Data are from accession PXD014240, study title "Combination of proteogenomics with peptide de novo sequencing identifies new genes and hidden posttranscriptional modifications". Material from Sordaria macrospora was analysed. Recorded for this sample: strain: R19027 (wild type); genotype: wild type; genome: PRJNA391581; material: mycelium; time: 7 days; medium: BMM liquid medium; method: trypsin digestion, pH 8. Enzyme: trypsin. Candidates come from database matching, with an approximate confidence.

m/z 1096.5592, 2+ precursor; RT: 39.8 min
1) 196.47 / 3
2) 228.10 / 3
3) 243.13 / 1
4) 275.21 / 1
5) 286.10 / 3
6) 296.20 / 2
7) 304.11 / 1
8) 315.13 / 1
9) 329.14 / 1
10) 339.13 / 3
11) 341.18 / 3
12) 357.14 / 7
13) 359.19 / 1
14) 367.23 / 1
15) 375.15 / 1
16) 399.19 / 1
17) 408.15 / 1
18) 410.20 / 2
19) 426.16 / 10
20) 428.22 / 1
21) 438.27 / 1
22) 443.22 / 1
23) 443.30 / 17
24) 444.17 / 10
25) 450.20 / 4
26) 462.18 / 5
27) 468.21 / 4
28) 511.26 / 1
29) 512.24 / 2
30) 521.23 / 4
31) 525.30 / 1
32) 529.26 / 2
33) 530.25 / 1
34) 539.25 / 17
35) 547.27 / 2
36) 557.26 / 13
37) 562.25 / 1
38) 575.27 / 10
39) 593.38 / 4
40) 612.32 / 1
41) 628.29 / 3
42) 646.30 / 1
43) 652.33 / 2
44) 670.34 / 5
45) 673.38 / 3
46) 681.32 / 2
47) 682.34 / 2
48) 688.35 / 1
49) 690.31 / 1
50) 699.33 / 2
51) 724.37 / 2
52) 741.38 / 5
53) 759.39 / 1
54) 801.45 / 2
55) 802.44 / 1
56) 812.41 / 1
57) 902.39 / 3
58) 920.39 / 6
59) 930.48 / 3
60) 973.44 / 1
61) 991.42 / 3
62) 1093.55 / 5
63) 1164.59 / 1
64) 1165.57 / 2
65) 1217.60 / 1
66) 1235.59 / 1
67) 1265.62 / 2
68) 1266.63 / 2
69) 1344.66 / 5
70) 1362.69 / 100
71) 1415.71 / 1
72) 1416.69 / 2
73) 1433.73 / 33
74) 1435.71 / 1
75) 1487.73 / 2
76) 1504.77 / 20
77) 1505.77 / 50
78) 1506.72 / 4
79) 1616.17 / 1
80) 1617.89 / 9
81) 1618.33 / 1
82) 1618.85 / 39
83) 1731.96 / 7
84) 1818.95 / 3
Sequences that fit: {"ESSASIIAAPTAYEQTEPAKK": "99%"}
Modifications: none
Chemical formula: C95H154N24O35
Monoisotopic mass: 2191.1008 Da
Share of listed intensity explained: 55%
Backbone bonds with an ion: 15 of 20
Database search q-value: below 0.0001
Measured neutral mass: 2191.104 Da
Ion assignments:
275.21  y2
286.10  b3-H2O
304.11  b3
341.18  AAPT internal
357.14  b4-H2O
359.19  SASI internal
375.15  b4
399.19  TEPA internal
443.30  y4
444.17  b5-H2O
462.18  b5
547.27  a6
557.26  b6-H2O
562.25  PTAYE internal
575.27  b6
670.34  b7-H2O
673.38  y6
688.35  b7
690.31  PTAYEQ internal
741.38  b8-H2O
759.39  b8
801.45  y7
812.41  b9-H2O
930.48  y8
1093.55  y9
1164.59  y10
1265.62  y11
1266.63  y11 13C
1344.66  y12-H2O
1362.69  y12
1415.71  y13-H2O
1416.69  y13-NH3
1433.73  y13
1487.73  y14-NH3
1504.77  y14